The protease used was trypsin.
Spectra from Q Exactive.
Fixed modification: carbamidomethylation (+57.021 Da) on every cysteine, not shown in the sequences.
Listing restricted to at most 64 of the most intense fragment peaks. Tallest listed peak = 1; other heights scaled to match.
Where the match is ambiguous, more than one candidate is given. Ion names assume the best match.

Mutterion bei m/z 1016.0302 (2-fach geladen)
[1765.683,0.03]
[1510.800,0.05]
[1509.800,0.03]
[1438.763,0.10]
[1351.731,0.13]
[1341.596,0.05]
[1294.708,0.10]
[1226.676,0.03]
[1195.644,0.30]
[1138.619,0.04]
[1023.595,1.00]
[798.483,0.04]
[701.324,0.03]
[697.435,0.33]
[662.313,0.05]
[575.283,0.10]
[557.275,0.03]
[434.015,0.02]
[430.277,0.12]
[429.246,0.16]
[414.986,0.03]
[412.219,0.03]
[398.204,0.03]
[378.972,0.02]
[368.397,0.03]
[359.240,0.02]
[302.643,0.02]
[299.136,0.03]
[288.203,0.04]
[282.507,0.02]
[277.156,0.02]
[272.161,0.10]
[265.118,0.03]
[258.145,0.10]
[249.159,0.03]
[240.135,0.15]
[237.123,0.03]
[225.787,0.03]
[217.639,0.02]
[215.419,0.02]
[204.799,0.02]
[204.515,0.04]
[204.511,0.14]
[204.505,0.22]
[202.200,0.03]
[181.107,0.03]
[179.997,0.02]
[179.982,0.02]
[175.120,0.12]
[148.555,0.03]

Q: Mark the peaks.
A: 175.12 [y1] | 288.20 [y2] | 359.24 [y3] | 430.28 [y4] | 697.44 [y7] | 798.48 [y8] | 1023.60 [y10] | 1138.62 [y11] | 1195.64 [y12] | 1294.71 [y13] | 1351.73 [y14] | 1438.76 [y15] | 1509.80 [y16] | 258.15 [b3] | 240.14 [b3-H2O] | 575.28 [b6-H2O] | 662.31 [b7-H2O] | 237.12 [int YT-CO] | 249.16 [int IY-CO] | 265.12 [int YT] | 277.16 [int IY] | 1510.80 [y16 M+1]

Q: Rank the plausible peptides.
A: GSIYTASGVGDPQTPGIAAIR 99%

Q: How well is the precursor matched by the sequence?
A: Calculation gives m/z 1016.0289, hence an error of +1.3 ppm.

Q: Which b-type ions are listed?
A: b3.

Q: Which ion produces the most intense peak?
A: The ion y10 gives the peak at m/z 1023.595; it corresponds to the last 10 residues (PQTPGIAAIR), charge 1+.

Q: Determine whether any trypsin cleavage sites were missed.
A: No missed sites.